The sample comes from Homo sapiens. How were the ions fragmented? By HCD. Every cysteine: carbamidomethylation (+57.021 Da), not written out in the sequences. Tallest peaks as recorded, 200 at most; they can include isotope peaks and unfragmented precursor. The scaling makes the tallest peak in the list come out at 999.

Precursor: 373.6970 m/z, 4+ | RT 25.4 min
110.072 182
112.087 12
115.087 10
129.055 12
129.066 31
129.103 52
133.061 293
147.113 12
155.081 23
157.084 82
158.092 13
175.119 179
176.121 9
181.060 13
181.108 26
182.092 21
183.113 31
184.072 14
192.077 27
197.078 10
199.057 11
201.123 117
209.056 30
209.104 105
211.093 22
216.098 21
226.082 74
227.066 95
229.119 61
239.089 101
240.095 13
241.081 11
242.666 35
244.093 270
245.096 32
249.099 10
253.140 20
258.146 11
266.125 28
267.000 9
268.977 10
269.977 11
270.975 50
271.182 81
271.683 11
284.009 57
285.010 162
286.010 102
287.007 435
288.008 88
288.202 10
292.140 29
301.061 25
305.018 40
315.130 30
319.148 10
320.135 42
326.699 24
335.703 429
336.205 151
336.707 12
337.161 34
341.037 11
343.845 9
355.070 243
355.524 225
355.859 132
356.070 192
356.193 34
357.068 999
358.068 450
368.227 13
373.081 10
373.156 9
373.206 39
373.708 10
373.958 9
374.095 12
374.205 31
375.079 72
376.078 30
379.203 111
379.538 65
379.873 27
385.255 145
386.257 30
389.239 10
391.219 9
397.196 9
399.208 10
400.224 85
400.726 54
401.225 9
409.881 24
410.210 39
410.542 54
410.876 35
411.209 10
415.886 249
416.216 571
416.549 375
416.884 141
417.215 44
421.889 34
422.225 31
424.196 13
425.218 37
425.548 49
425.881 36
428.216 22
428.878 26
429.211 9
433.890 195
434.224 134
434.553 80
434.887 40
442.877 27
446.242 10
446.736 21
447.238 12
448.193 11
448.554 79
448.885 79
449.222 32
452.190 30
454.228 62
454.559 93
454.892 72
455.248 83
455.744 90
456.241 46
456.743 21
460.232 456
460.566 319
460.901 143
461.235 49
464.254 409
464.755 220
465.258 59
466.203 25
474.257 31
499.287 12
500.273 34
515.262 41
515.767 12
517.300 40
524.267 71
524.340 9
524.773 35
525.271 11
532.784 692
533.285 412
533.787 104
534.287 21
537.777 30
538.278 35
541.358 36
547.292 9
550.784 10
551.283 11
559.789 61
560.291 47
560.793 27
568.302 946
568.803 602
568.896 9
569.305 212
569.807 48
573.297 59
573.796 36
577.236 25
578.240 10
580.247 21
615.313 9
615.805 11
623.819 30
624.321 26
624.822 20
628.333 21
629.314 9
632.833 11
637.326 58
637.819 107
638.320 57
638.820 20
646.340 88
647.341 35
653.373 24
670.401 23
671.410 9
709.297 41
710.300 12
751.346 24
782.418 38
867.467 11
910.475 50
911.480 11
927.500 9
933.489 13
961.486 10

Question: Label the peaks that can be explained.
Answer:
175.119 → y1 +R
288.202 → y2 +I
385.255 → y3 +P
541.358 → y4 +R
271.182 → y4++
670.401 → y5 +E
335.703 → y5++
400.224 → y6++ +E
927.500 → y7 +Q
464.254 → y7++
532.784 → y8++ +H
355.524 → y8+++
568.302 → y9++ +A
379.203 → y9+++
421.889 → y10+++ +Q
460.232 → y11+++ +D
229.119 → b2 +ID
428.216 → b4 +QA
158.092 → y1-NH3
368.227 → y3-NH3
653.373 → y5-NH3
326.699 → y5-H2O++
782.418 → y6-NH3
391.219 → y6-H2O++
910.475 → y7-NH3
455.248 → y7-H2O++
455.744 → y7-NH3++
524.267 → y8-NH3++
559.789 → y9-NH3++
623.819 → y10-NH3++
201.123 → a2
181.108 → int AH-CO
209.104 → int AH
216.098 → int DQ-CO
244.093 → int DQ
266.125 → int HQ
315.130 → int DQA
337.161 → int QAH
452.190 → int DQAH
466.203 → int AHQE
110.072 → immonium H
112.087 → immonium R-NH3
176.121 → y1 M+1
245.096 → int DQ M+1
271.683 → y4++ M+1
336.205 → y5++ M+1
336.707 → y5++ M+2
355.859 → y8+++ M+1
356.193 → y8+++ M+2
379.538 → y9+++ M+1
379.873 → y9+++ M+2
386.257 → y3 M+1
400.726 → y6++ M+1
401.225 → y6++ M+2
422.225 → y10+++ M+1
460.566 → y11+++ M+1
460.901 → y11+++ M+2
461.235 → y11+++ M+3
464.755 → y7++ M+1
465.258 → y7++ M+2
524.773 → y8-NH3++ M+1
525.271 → y8-NH3++ M+2
533.285 → y8++ M+1
533.787 → y8++ M+2
534.287 → y8++ M+3
560.291 → y9-NH3++ M+1
560.793 → y9-NH3++ M+2
568.803 → y9++ M+1
569.305 → y9++ M+2
569.807 → y9++ M+3
624.321 → y10-NH3++ M+1
624.822 → y10-NH3++ M+2
671.410 → y5 M+1
911.480 → y7-NH3 M+1

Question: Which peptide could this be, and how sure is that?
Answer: IDQAHQEERPIR - very strong

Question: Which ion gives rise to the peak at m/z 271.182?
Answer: What appears at m/z 271.182 is y4++, namely the last 4 residues (RPIR), charge 2+.